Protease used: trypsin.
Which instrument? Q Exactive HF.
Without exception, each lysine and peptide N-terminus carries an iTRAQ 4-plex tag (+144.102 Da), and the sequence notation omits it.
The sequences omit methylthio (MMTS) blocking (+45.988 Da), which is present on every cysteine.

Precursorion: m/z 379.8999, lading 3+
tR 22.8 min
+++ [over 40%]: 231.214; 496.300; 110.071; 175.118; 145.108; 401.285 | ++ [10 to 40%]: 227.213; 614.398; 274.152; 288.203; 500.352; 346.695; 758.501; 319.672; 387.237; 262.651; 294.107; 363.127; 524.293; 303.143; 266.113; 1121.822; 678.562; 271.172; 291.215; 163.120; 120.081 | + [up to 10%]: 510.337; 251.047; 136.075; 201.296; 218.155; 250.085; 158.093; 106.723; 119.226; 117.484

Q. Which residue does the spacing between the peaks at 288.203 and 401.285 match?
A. Taking the difference yields 113.082, in agreement with leucine or isoleucine (L/I), residue mass 113.084.

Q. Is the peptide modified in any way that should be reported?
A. No, there is none to report.

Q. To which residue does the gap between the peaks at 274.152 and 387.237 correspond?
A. Measured gap 113.085 versus residue mass 113.084: a match to leucine or isoleucine (L/I).

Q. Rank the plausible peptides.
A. ELHNVLIR
ID confidence: 0.99
Next best: none found

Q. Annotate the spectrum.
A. {"496.300": "a3", "110.071": "imm(H)", "175.118": "y1", "145.108": "whole tag", "401.285": "y3", "614.398": "y5", "274.152": "b1", "288.203": "y2", "500.352": "y4", "319.672": "b4++", "387.237": "b2", "262.651": "b3++", "524.293": "b3", "158.093": "y1-NH3"}

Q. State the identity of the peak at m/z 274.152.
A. m/z 274.152 represents b1, namely the first residue (E), charge 1+.

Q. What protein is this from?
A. Dynamin-related protein 3A (TRITD_2Bv1G139540, A0A9R1PPH1, Triticum turgidum), residues 753 to 760; the same sequence is also encoded elsewhere (other genes: 6).

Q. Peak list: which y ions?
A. y1, y2, y3, y4 and y5.